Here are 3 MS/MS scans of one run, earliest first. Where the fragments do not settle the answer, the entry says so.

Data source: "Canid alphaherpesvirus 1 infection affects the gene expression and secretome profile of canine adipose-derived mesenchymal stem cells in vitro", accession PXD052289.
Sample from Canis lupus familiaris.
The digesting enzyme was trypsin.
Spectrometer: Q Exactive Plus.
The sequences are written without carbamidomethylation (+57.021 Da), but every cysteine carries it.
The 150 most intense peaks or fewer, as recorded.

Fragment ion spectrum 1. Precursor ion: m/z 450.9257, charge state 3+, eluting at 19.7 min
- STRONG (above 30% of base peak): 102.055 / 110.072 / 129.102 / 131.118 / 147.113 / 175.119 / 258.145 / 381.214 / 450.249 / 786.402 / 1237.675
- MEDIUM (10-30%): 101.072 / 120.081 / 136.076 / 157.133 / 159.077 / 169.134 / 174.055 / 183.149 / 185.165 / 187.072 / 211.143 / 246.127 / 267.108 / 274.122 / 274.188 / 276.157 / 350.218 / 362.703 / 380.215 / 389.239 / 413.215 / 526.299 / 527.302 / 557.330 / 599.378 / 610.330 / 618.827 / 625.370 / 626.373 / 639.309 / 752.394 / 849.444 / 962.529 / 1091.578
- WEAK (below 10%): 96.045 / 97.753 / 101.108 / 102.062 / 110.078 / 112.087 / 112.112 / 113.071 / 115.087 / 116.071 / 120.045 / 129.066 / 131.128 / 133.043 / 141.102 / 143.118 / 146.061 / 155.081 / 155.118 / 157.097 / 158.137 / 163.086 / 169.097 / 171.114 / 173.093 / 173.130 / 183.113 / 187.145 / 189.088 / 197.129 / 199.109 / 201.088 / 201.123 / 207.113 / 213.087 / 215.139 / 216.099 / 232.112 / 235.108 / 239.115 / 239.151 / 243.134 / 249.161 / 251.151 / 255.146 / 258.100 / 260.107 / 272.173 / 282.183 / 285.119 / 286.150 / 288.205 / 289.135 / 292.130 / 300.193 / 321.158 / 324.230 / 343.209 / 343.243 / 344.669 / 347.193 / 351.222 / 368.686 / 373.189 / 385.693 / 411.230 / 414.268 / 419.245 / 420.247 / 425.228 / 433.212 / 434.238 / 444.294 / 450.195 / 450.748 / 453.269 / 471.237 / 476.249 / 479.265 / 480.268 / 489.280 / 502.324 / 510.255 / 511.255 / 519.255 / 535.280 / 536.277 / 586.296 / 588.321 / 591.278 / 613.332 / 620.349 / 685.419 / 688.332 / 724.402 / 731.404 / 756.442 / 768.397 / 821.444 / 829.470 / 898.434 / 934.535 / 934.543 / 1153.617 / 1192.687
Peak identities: none
Sequence: no confident match

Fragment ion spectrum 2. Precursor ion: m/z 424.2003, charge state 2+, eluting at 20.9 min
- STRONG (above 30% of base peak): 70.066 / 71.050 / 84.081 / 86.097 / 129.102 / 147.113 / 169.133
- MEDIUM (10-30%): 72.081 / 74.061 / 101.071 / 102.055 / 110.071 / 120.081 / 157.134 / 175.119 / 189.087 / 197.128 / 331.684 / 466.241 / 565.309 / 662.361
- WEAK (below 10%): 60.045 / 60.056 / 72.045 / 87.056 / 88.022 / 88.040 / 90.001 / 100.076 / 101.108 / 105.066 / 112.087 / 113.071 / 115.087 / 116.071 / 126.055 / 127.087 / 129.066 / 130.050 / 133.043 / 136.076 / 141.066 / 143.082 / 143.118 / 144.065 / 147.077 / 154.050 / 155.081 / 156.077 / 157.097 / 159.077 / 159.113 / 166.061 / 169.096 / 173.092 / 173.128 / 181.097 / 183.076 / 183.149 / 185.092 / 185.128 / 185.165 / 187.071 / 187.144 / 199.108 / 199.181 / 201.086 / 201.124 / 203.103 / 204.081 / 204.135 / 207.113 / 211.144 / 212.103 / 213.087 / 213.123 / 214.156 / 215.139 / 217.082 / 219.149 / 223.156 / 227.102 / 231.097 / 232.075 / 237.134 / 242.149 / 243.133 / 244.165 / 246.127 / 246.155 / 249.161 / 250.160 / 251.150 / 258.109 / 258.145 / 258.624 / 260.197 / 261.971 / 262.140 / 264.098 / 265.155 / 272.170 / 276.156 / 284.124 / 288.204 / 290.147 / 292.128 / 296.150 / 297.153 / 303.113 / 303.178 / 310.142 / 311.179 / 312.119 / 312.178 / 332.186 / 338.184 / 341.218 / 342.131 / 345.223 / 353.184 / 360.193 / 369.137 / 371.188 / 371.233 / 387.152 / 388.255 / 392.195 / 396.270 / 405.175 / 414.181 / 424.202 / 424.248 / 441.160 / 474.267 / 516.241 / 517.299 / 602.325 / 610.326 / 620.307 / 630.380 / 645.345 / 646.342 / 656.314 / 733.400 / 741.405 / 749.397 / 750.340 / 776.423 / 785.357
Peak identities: none
Sequence: unidentified

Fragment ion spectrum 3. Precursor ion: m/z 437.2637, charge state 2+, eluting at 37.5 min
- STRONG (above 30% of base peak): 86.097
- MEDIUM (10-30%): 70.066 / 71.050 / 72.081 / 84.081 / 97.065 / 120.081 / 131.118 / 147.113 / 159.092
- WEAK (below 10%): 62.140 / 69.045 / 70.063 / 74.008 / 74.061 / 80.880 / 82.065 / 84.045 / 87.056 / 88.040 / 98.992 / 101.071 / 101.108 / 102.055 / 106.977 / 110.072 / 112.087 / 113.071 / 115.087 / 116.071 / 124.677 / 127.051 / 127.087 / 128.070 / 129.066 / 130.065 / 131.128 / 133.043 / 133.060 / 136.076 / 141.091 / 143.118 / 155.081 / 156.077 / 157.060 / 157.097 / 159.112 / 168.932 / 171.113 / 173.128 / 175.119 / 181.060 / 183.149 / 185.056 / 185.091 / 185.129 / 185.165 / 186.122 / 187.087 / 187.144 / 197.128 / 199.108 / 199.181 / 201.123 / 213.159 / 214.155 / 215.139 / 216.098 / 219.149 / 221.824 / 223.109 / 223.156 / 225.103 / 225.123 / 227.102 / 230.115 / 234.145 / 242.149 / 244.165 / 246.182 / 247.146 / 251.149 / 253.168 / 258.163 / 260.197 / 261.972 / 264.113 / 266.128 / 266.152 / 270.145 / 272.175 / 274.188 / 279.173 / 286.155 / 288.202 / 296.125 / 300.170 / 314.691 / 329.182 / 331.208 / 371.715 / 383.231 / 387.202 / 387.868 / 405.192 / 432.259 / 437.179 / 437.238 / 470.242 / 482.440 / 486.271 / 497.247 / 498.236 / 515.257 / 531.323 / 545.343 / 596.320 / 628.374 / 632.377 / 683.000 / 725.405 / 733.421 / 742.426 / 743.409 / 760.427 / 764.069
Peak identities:
- y1 +K, 147.113
- y2 +V, 246.182
- y3 +W, 432.259
- y4 +L, 545.343
- y5 +S, 632.377
- y6 +Q, 760.427
- b2 +LQ, 242.149
- b3 +S, 329.182
- y6-H2O, 742.426
- y6-NH3, 743.409
- y6-H2O^2+, 371.715
- b2-NH3, 225.123
- a2, 214.155
- internal SL-CO, 173.128
- internal SL, 201.123
- internal QS, 216.098
- internal LW-CO, 272.175
- internal WV, 286.155
- internal LW, 300.170
- internal SLW, 387.202
- internal SLWV, 486.271
- internal QSLW, 515.257
- Imm-V, 72.081
- Imm-Q-NH3, 84.045
- Imm-K-NH3, 84.081
- Imm-L/I, 86.097
- Imm-Q, 101.071
- Imm-K, 101.108
- Imm-W, 159.092
Sequence: LQSLWVK
How sure: good
Chemical formula: C42H68N10O10; Cleavages seen: 6 of 6; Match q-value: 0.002; Stretches of unproven order: none